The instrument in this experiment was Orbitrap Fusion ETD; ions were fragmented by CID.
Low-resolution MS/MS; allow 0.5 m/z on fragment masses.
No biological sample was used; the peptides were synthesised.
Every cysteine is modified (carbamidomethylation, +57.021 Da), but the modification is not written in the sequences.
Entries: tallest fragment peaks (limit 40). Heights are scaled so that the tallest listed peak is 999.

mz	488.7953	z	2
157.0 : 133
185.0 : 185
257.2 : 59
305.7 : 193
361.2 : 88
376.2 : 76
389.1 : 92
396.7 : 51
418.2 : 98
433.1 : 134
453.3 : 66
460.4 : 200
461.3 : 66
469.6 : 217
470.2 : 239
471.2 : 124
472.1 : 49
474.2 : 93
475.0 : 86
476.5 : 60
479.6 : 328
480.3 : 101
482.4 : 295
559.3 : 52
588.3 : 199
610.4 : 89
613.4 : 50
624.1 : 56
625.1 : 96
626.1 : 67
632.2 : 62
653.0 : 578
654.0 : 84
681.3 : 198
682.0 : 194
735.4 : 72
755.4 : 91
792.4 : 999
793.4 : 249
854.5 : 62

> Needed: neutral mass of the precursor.
975.576 Da [(m/z − 1.00728) × 2].

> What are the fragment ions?
y4 at 418.2; y6 +GI at 588.3; y7 +F at 735.4; y8 +G at 792.4; y8++ at 396.7; y9++ +I at 453.3; b2 +AI at 185.0; b4 +GF at 389.1; b6 +GI at 559.3; y5-H2O++ at 257.2; a2 at 157.0; a4 at 361.2; precursor-H2O++ at 479.6; y8 13C at 793.4

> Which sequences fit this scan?
AIGFGISLAK
How sure: 99%
Lower-ranked matches: none

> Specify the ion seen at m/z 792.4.
At m/z 792.4 the ion is y8, which denotes the last 8 residues (GFGISLAK), charge 1+.